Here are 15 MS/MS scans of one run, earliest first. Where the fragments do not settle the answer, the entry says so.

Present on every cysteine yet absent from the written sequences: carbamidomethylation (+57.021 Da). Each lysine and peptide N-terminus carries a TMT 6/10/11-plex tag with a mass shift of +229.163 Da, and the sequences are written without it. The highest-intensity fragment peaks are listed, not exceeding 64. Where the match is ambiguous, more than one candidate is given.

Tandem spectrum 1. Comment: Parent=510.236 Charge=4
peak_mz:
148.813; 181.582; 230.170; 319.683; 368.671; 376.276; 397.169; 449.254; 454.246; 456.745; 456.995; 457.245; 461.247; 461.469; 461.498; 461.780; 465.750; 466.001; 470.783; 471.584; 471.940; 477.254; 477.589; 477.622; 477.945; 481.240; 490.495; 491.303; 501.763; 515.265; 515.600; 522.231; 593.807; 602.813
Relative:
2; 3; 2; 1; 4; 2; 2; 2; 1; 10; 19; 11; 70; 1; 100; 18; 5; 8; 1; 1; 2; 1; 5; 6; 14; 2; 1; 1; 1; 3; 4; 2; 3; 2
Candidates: {"S(+79.97)NS(+79.97)RYGSYSRDK": "75%", "S(+79.97)NSRYGS(+79.97)YSRDK": "10%", "another sequence or form": "15%"}
The peaks do not settle the modification site.
Protein match: Serine/arginine-rich splicing factor 12 (PF3D7_0503300, Q8I468)
Observed mass: 2036.915 Da
Annotated peaks under the best match:
* 230.170 = intact tag
* 368.671 = b4-H3PO4++
* 376.276 = y1
* 397.169 = b1
* 449.254 = y5++
* 454.246 = y9+++
* 491.303 = y2
* 522.231 = b7-H3PO4++
* 593.807 = y8-H2O++
* 602.813 = y8++

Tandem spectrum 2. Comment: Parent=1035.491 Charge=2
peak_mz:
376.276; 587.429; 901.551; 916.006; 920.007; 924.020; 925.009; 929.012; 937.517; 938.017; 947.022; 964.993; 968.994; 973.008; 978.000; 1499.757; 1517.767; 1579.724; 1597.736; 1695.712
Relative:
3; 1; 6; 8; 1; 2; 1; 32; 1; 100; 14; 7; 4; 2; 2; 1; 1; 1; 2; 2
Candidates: {"KAQDES(+79.97)NTS(+79.97)DK": "60%", "KAQDESNT(+79.97)S(+79.97)DK": "15%", "KAQDES(+79.97)NT(+79.97)SDK": "10%"}
The peaks do not settle the modification site.
Protein match: CCAAT-box DNA binding protein subunit B (PF3D7_0618000, C6KT20)
Observed mass: 2068.967 Da
Annotated peaks under the best match:
* 376.276 = y1
* 587.429 = b1
* 901.551 = b4

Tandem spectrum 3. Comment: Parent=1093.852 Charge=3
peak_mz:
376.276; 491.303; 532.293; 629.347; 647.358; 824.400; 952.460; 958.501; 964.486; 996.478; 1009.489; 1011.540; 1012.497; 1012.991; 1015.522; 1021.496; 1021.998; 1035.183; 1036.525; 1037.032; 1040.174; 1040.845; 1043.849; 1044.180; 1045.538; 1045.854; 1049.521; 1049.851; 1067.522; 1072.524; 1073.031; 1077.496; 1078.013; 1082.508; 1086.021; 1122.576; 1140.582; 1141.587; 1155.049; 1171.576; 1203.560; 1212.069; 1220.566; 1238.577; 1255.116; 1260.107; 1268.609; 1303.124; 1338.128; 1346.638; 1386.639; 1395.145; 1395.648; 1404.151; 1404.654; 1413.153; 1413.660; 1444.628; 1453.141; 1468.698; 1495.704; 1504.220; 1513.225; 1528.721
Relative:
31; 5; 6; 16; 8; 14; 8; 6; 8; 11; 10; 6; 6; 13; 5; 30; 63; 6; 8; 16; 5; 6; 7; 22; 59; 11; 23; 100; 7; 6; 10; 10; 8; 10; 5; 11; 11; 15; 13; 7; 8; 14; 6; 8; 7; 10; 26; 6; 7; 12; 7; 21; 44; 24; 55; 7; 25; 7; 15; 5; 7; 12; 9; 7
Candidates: {"TSNYEQSNNTNSKDEHNISS(+79.97)DK": "50%", "TSNYEQSNNTNSKDEHNIS(+79.97)SDK": "40%"}
The peaks do not settle the modification site.
Protein match: Zinc finger protein, putative (PF3D7_0308100, O77322)
Observed mass: 3278.534 Da
Annotated peaks under the best match:
* 376.276 = y1
* 491.303 = y2
* 532.293 = b3
* 647.358 = y4-H3PO4
* 824.400 = b5
* 952.460 = b6
* 1011.540 = y7-H3PO4
* 1012.497 = b14-H2O++
* 1012.991 = b14-NH3++
* 1021.496 = b14++
* 1021.998 = b14++ 13C
* 1077.496 = b15-NH3++
* 1086.021 = b15++
* 1140.582 = y8-H3PO4
* 1141.587 = y8-H3PO4 13C
* 1303.124 = b19-NH3++

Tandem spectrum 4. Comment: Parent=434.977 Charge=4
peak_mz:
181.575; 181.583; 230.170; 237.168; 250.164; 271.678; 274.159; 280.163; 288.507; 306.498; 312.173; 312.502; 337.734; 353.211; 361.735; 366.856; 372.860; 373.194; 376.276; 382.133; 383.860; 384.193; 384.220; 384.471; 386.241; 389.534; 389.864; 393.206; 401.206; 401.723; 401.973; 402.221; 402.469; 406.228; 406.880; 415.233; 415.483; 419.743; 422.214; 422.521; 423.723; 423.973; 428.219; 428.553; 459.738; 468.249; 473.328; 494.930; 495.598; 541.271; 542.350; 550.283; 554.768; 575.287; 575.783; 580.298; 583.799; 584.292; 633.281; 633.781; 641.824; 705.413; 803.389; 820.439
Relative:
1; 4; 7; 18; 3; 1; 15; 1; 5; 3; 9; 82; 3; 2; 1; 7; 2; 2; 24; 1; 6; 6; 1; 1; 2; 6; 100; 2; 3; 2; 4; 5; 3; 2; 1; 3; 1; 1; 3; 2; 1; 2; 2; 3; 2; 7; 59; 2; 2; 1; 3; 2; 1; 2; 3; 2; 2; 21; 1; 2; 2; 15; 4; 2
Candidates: {"RYRNDYS(+79.97)PK": "95%"}
Intensity explained: 29%
Bonds covered: 3 of 8
Protein match: Serine/arginine-rich splicing factor 4 (PF3D7_1022400, Q8IJI0)
Observed mass: 1735.879 Da
Annotated peaks:
* 230.170 = intact tag
* 237.168 = y2++
* 271.678 = y3-H3PO4++
* 312.173 = b5+++
* 353.211 = y4-H3PO4++
* 376.276 = y1
* 473.328 = y2
* 542.350 = y3-H3PO4
* 583.799 = b7-H3PO4++
* 705.413 = y4-H3PO4
* 803.389 = y4
* 820.439 = y5-H3PO4

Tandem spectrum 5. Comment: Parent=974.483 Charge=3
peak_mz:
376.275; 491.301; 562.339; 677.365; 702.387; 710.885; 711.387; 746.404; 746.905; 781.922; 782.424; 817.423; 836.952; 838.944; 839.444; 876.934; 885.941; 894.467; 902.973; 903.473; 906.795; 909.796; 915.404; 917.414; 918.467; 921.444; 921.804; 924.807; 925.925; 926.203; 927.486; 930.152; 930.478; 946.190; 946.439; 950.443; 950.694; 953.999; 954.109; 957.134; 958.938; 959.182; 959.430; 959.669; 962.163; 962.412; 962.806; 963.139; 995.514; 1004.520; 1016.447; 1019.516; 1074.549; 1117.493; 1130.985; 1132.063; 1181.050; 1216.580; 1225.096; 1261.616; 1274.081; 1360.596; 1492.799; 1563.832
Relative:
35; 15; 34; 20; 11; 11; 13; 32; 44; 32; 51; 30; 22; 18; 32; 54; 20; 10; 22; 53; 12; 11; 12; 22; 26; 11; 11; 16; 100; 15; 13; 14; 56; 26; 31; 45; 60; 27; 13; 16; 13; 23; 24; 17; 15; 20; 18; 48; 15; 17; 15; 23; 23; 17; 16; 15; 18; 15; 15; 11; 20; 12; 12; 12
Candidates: {"KEEATASTSGAANQTTGT(+79.97)DADK": "98%"}
Intensity explained: 34%
Bonds covered: 11 of 21
Protein match: Polyadenylate-binding protein (PF3D7_1224300, Q8I5H4)
Observed mass: 2920.427 Da
Annotated peaks:
* 376.275 = y1
* 491.301 = y2
* 562.339 = y3
* 677.365 = y4
* 710.885 = b10++
* 711.387 = b10++ 13C
* 746.404 = b11++
* 746.905 = b11++ 13C
* 781.922 = b12++
* 782.424 = b12++ 13C
* 817.423 = y6-H3PO4
* 838.944 = b13++
* 839.444 = b13++ 13C
* 894.467 = b14-NH3++
* 902.973 = b14++
* 915.404 = y6
* 918.467 = y7-H3PO4
* 995.514 = b16-NH3++
* 1016.447 = y7
* 1019.516 = y8-H3PO4
* 1117.493 = y8
* 1261.616 = y10-H3PO4

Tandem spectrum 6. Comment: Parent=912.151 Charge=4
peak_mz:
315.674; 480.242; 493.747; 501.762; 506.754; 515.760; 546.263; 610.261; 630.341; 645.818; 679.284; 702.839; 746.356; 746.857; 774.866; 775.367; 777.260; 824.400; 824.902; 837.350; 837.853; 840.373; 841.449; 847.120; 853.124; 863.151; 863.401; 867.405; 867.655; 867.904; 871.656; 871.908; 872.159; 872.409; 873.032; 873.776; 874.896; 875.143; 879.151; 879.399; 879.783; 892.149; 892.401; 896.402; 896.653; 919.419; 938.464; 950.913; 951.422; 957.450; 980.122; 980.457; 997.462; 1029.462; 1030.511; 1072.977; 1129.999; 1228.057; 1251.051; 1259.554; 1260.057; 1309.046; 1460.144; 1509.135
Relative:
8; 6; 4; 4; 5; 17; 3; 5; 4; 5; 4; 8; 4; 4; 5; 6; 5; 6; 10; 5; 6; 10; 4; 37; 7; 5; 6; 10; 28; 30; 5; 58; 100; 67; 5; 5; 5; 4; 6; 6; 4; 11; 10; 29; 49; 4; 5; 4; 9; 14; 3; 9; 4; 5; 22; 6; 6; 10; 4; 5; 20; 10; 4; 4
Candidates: {"REDNNTAPYNSGVNLSSSSNFRNDS(+79.97)SSNM(+15.99)R": "75%", "REDNNTAPYNSGVNLSSSSNFRNDSSS(+79.97)NM(+15.99)R": "5%", "another sequence or form": "20%"}
The peaks do not settle the modification site.
Protein match: RNA-binding protein, putative (PF3D7_1110400, Q8IIQ7)
Observed mass: 3644.575 Da
Annotated peaks under the best match:
* 315.674 = b3++
* 480.242 = b6++
* 506.754 = b7-H2O++
* 515.760 = b7++
* 546.263 = y5-CH4SO
* 610.261 = y5
* 630.341 = b3
* 645.818 = b9++
* 679.284 = y6-H3PO4
* 702.839 = b10++
* 746.356 = b11++
* 746.857 = b11++ 13C
* 774.866 = b12++
* 775.367 = b12++ 13C
* 777.260 = y6
* 824.400 = b13++
* 824.902 = b13++ 13C
* 837.350 = y15-H3PO4++
* 837.853 = y15-H3PO4++ 13C
* 872.409 = b14-H2O++
* 950.913 = y17-H3PO4++
* 951.422 = y17-H3PO4++ 13C
* 1030.511 = b7
* 1259.554 = y23-H3PO4++

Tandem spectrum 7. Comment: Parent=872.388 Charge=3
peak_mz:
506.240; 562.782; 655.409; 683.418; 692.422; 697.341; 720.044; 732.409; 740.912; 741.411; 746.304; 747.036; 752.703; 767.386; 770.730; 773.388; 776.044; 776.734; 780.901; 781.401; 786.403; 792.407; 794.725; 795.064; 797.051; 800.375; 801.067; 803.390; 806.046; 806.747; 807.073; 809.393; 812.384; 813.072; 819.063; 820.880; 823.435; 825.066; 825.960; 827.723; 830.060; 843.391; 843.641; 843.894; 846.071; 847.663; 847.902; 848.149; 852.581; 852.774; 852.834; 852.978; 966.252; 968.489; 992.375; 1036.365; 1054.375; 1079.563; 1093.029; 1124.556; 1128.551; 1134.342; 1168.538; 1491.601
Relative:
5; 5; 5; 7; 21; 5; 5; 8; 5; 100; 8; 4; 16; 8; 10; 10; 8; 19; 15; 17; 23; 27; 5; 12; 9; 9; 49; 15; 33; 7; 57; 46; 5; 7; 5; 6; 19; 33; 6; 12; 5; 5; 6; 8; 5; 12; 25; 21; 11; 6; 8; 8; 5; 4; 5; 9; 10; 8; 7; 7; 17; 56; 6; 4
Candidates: {"RLSS(+79.97)EEIKPAGCCSAACT(+79.97)": "40%", "RLS(+79.97)SEEIKPAGCCSAACT(+79.97)": "20%", "RLSS(+79.97)EEIKPAGCCS(+79.97)AACT": "15%", "RLS(+79.97)SEEIKPAGCCS(+79.97)AACT": "10%"}
The peaks do not settle the modification site.
Protein match: Inner membrane complex protein 1c, putative (PF3D7_1003600, Q8IK01)
Observed mass: 2614.142 Da
Annotated peaks under the best match:
* 506.240 = b6++
* 562.782 = b7++
* 655.409 = b4-H3PO4
* 692.422 = b8-H3PO4++
* 732.409 = b8-H2O++
* 741.411 = b8++
* 746.304 = y11++
* 966.252 = y8
* 1036.365 = y10-H3PO4
* 1079.563 = b16-H3PO4++
* 1093.029 = b15++
* 1124.556 = b7
* 1128.551 = b16++
* 1134.342 = y10
* 1491.601 = y11

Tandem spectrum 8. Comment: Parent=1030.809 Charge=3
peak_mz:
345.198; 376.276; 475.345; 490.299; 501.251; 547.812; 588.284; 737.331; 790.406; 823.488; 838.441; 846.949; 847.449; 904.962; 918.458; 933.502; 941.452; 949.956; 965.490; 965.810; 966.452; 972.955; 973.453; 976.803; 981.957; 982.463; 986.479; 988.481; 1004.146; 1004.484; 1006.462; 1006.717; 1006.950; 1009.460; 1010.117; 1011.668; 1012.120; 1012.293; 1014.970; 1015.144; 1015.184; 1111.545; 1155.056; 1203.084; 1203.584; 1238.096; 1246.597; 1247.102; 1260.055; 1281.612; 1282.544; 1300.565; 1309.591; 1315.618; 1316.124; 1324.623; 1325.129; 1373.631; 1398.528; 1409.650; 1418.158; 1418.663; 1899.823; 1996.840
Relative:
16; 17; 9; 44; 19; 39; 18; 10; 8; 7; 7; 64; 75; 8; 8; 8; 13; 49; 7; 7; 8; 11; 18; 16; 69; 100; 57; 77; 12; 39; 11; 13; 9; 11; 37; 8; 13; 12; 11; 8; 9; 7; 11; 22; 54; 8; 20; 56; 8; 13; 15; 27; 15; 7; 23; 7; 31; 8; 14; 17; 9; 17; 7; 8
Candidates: {"DSSS(+79.97)PSYSYDINQQDDRNAYVK": "50%", "DSS(+79.97)SPSYSYDINQQDDRNAYVK": "30%", "DS(+79.97)SSPSYSYDINQQDDRNAYVK": "10%"}
The peaks do not settle the modification site.
Protein match: Uncharacterized protein (PF3D7_1469800, Q8IKD9)
Observed mass: 3089.405 Da
Annotated peaks under the best match:
* 345.198 = b1
* 376.276 = y1
* 475.345 = y2
* 490.299 = y6++
* 501.251 = b3-H2O
* 547.812 = y7++
* 588.284 = b4-H3PO4
* 790.406 = y11++
* 823.488 = y5
* 838.441 = y12-NH3++
* 846.949 = y12++
* 847.449 = y12++ 13C
* 1203.084 = y18++
* 1203.584 = y18++ 13C
* 1300.565 = b10-H3PO4
* 1324.623 = y21-H3PO4++
* 1398.528 = b10

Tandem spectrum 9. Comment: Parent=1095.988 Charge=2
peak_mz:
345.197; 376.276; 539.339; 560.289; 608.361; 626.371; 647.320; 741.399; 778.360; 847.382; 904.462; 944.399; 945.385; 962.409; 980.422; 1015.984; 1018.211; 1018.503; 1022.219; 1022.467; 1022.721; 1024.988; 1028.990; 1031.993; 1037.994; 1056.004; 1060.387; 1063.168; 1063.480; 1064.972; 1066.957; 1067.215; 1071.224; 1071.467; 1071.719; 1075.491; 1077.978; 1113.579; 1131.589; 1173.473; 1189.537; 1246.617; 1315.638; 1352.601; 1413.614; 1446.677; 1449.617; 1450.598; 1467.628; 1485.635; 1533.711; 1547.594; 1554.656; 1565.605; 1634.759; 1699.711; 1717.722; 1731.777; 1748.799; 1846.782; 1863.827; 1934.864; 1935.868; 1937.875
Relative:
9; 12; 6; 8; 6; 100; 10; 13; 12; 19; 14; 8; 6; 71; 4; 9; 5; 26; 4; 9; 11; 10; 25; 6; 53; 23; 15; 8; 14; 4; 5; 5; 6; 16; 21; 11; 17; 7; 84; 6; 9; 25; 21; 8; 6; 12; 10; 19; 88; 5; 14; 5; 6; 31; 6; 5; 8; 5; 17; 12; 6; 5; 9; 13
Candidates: {"DNTSMS(+79.97)DINYDSYK": "99%"}
Intensity explained: 67%
Bonds covered: 12 of 13
Protein match: phosphoinositide 5-phosphatase (PF3D7_0705500, Q8IC15)
Observed mass: 2189.961 Da
Annotated peaks:
* 345.197 = b1
* 376.276 = y1
* 539.339 = y2
* 560.289 = b3
* 608.361 = y3-H2O
* 626.371 = y3
* 647.320 = b4
* 741.399 = y4
* 778.360 = b5
* 847.382 = b6-H3PO4
* 904.462 = y5
* 962.409 = b7-H3PO4
* 1018.503 = y6
* 1060.387 = b7
* 1075.491 = b8-H3PO4
* 1113.579 = y7-H2O
* 1131.589 = y7
* 1173.473 = b8
* 1189.537 = b9-H3PO4
* 1246.617 = y8
* 1315.638 = y9-H3PO4
* 1352.601 = b10-H3PO4
* 1413.614 = y9
* 1446.677 = y10-H3PO4
* 1467.628 = b11-H3PO4
* 1533.711 = y11-H3PO4
* 1547.594 = b11-H2O
* 1554.656 = b12-H3PO4
* 1565.605 = b11
* 1634.759 = y12-H3PO4
* 1717.722 = b13-H3PO4
* 1748.799 = y13-H3PO4
* 1846.782 = y13

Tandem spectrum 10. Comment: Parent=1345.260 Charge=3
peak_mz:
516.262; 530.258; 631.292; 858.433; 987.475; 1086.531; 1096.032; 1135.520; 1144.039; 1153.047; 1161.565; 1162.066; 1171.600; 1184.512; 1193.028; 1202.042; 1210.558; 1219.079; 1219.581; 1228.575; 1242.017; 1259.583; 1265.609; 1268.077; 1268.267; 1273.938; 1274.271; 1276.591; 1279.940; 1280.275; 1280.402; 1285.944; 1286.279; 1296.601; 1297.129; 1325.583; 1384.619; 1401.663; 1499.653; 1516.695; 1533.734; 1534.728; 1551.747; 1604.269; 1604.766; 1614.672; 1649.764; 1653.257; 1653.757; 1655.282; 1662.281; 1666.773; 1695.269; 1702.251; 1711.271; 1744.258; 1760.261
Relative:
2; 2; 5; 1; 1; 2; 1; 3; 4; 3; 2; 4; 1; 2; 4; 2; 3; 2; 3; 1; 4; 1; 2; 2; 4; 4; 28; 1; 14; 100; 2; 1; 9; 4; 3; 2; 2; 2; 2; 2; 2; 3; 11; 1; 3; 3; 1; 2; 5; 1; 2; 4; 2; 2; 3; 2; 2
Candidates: {"NGDDNKS(+79.97)DDDNKS(+79.97)DDGNFFVENITPEER": "90%"}
Intensity explained: 30%
Bonds covered: 11 of 27
Protein match: Uncharacterized protein (PF3D7_0507800, Q8I425)
Observed mass: 4032.758 Da
Annotated peaks:
* 516.262 = b3
* 530.258 = y4
* 631.292 = b4
* 858.433 = y7
* 987.475 = y8
* 1135.520 = b14-H3PO4++
* 1161.565 = y18-H3PO4++
* 1162.066 = y18-H3PO4++ 13C
* 1184.512 = b14++
* 1193.028 = b15-H3PO4++
* 1202.042 = y18-NH3++
* 1210.558 = y18++
* 1219.079 = y19-H3PO4++
* 1219.581 = y19-H3PO4++ 13C
* 1242.017 = b15++
* 1268.077 = y19++
* 1276.591 = y20-H3PO4++
* 1325.583 = y20++
* 1384.619 = b8
* 1401.663 = b9-H3PO4
* 1499.653 = b9
* 1516.695 = b10-H3PO4
* 1533.734 = y13-H2O
* 1534.728 = y13-NH3
* 1551.747 = y13
* 1614.672 = b10
* 1653.257 = b23-H3PO4++
* 1653.757 = b23-H3PO4++ 13C
* 1666.773 = y14
* 1702.251 = b23++
* 1744.258 = b24-NH3++

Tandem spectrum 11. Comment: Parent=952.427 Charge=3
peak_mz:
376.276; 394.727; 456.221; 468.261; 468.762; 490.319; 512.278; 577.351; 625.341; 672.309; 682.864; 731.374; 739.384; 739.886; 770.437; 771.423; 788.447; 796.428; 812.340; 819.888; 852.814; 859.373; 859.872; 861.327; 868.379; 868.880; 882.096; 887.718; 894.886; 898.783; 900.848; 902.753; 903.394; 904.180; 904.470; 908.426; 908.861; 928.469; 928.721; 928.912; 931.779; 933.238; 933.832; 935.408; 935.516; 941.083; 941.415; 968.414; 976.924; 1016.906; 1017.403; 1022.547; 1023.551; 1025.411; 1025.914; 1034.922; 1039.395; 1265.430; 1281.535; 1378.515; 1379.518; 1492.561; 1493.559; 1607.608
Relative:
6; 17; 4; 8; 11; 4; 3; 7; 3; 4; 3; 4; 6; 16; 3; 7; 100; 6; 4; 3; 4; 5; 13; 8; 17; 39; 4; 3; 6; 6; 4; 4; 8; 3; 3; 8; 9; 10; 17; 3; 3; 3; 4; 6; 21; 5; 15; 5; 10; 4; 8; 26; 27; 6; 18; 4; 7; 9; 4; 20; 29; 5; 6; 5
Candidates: {"NTS(+79.97)NDS(+79.97)EQINNNLSFPNSNK": "55%", "NT(+79.97)SNDS(+79.97)EQINNNLSFPNSNK": "30%", "NT(+79.97)S(+79.97)NDSEQINNNLSFPNSNK": "15%"}
The peaks do not settle the modification site.
Protein match: Uncharacterized protein (PF3D7_0822900, Q8IB63)
Observed mass: 2854.259 Da
Annotated peaks under the best match:
* 376.276 = y1
* 394.727 = y5++
* 456.221 = internal INNN
* 468.261 = y6++
* 490.319 = y2
* 577.351 = y3
* 625.341 = y9++
* 739.384 = y11++
* 770.437 = y5-H2O
* 771.423 = y5-NH3
* 788.447 = y5
* 935.516 = y6
* 1022.547 = y7
* 1023.551 = y7 13C
* 1039.395 = b7-H3PO4
* 1265.430 = b8
* 1378.515 = b9
* 1379.518 = b9 13C
* 1492.561 = b10
* 1493.559 = b10 13C

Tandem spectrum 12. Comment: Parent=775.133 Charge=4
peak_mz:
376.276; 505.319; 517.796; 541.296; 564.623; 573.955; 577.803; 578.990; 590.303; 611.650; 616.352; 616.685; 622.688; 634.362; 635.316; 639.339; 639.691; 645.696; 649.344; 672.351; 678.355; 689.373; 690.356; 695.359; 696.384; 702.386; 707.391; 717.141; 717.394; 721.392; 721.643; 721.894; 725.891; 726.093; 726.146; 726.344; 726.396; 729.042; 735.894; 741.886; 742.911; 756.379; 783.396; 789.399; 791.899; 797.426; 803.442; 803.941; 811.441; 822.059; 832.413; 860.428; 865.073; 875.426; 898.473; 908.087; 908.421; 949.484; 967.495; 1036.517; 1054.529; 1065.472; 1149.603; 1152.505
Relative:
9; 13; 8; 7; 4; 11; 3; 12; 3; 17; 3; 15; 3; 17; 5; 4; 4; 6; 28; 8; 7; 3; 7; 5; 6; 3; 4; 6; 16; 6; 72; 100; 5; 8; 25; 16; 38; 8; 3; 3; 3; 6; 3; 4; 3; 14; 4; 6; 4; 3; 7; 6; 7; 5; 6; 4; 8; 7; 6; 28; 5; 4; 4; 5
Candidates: {"KRT(+79.97)DDDIEAHLLSS(+79.97)TYEEK": "90%", "KRT(+79.97)DDDIEAHLLS(+79.97)STYEEK": "5%"}
The peaks do not settle the modification site.
Intensity explained: 30%
Bonds covered: 13 of 18
Protein match: V-type proton ATPase subunit a, putative (PF3D7_0806800, Q8IAQ8)
Observed mass: 3096.503 Da
Annotated peaks under the best match:
* 376.276 = y1
* 505.319 = y2
* 573.955 = b10+++
* 577.803 = b5++
* 611.650 = b11+++
* 616.352 = y3-H2O
* 634.362 = y3
* 635.316 = b6++
* 649.344 = b12+++
* 678.355 = b13+++
* 707.391 = b8-H3PO4++
* 742.911 = b9-H3PO4++
* 756.379 = b8++
* 791.899 = b9++
* 797.426 = y4
* 811.441 = b10-H3PO4++
* 822.059 = b16+++
* 860.428 = b10++
* 865.073 = b17+++
* 898.473 = y5
* 908.087 = b18+++
* 908.421 = b18+++ 13C
* 967.495 = y6-H3PO4
* 1054.529 = y7-H3PO4
* 1065.472 = y6
* 1152.505 = y7

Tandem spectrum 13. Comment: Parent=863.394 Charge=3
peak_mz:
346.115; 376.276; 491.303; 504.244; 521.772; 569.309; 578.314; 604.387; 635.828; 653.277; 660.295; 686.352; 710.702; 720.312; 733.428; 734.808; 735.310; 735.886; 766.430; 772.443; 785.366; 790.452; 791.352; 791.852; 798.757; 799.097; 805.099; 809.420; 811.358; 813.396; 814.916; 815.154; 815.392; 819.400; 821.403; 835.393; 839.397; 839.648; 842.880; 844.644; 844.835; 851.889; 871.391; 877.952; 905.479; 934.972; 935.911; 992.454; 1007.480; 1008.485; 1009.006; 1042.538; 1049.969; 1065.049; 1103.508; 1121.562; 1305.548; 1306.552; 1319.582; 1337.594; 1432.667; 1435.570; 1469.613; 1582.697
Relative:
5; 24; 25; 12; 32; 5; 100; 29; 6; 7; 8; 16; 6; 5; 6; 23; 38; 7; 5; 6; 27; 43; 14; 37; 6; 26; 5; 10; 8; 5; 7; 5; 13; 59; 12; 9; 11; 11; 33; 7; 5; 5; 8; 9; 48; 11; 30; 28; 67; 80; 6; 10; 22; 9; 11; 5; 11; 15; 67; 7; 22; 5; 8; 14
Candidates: {"TVSFS(+79.97)SEEEYIPVYQSEER": "30%", "TVS(+79.97)FSSEEEYIPVYQSEER": "15%", "TVSFSS(+79.97)EEEYIPVYQSEER": "10%", "another sequence or form": "45%"}
The peaks do not settle the modification site.
Observed mass: 2587.160 Da
Annotated peaks under the best match:
* 504.244 = y8++
* 811.358 = y6
* 1007.480 = y8
* 1008.485 = y8 13C
* 1305.548 = b9
* 1306.552 = b9 13C

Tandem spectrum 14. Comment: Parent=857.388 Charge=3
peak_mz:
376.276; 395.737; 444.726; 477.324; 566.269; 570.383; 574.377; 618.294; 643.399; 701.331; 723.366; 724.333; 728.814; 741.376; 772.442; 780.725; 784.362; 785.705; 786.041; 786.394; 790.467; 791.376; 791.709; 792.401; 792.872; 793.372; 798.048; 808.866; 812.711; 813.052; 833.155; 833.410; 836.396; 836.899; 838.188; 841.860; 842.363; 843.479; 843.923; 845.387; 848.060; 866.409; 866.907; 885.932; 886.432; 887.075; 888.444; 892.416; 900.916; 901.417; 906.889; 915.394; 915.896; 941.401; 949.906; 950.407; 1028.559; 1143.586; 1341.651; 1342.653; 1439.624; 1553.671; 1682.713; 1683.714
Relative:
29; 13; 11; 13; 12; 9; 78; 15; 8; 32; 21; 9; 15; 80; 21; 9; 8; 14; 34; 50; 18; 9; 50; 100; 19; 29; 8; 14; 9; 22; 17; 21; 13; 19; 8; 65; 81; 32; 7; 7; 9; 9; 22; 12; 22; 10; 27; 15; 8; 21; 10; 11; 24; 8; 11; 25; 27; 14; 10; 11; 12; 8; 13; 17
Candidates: {"LLNSDAGQDS(+79.97)ENEFS(+79.97)PTK": "99%"}
Intensity explained: 35%
Bonds covered: 12 of 17
Protein match: AP2 domain transcription factor AP2-I (PF3D7_1007700, Q8IJW6)
Observed mass: 2569.142 Da
Annotated peaks:
* 376.276 = y1
* 395.737 = y5-H3PO4++
* 444.726 = y5++
* 477.324 = y2
* 566.269 = y7++
* 570.383 = b3
* 574.377 = y3
* 643.399 = y4-H3PO4
* 723.366 = y4-H2O
* 741.376 = y4
* 772.442 = b5
* 790.467 = y5-H3PO4
* 843.479 = b6
* 888.444 = y5
* 1028.559 = b8
* 1143.586 = b9
* 1341.651 = b11-H3PO4
* 1342.653 = b11-H3PO4 13C
* 1439.624 = b11
* 1553.671 = b12
* 1682.713 = b13
* 1683.714 = b13 13C

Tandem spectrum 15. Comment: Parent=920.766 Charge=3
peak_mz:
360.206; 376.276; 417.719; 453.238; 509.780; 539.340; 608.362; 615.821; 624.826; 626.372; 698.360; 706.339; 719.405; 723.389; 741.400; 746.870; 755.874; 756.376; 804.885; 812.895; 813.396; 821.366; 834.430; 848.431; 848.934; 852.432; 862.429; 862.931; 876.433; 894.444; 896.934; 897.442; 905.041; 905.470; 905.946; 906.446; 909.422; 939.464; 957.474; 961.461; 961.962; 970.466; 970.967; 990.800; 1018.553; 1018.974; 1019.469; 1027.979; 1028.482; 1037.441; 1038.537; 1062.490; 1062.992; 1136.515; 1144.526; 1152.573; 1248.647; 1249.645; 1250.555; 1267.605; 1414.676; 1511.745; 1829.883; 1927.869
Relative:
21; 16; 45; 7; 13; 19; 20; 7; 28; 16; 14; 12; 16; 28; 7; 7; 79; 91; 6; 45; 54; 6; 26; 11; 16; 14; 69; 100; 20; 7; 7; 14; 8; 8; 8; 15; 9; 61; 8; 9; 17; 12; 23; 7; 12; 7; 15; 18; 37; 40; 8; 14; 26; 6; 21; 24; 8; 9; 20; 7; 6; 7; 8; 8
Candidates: {"RAFDDAITEFDNVSEDS(+79.97)YK": "99%"}
Intensity explained: 88%
Bonds covered: 14 of 18
Protein match: 14-3-3 protein I (14-3-3I, C0H4V6)
Observed mass: 2759.276 Da
Annotated peaks:
* 360.206 = b4++
* 376.276 = y1
* 417.719 = b5++
* 453.238 = b6++
* 509.780 = b7++
* 539.340 = y2
* 608.362 = y3-H3PO4
* 615.821 = b9-H2O++
* 624.826 = b9++
* 698.360 = b10++
* 706.339 = y3
* 719.405 = b4
* 723.389 = y4-H3PO4
* 746.870 = b11-H2O++
* 755.874 = b11++
* 756.376 = b11++ 13C
* 812.895 = b12++
* 813.396 = b12++ 13C
* 821.366 = y4
* 834.430 = b5
* 852.432 = y5-H3PO4
* 862.429 = b13++
* 862.931 = b13++ 13C
* 896.934 = b14-H2O++
* 897.442 = b14-H2O++ 13C
* 905.470 = b6
* 905.946 = b14++
* 906.446 = b14++ 13C
* 939.464 = y6-H3PO4
* 961.461 = b15-H2O++
* 961.962 = b15-NH3++
* 970.466 = b15++
* 970.967 = b15++ 13C
* 1018.553 = b7
* 1018.974 = b16-H2O++
* 1019.469 = b16-NH3++
* 1027.979 = b16++
* 1028.482 = b16++ 13C
* 1037.441 = y6
* 1038.537 = y7-H3PO4
* 1062.490 = b17-H3PO4++
* 1062.992 = b17-H3PO4++ 13C
* 1136.515 = y7
* 1152.573 = y8-H3PO4
* 1248.647 = b9
* 1249.645 = b9 13C
* 1250.555 = y8
* 1267.605 = y9-H3PO4
* 1414.676 = y10-H3PO4

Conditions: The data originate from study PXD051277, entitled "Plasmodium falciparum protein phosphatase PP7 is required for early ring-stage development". The analysed material came from Plasmodium falciparum 3D7. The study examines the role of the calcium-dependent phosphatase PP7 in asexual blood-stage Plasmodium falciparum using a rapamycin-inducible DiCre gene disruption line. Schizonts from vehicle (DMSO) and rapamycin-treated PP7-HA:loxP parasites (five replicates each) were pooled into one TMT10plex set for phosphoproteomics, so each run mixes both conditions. Enzyme used for proteolysis: trypsin. Fragmentation: CID; instrument: Orbitrap Eclipse.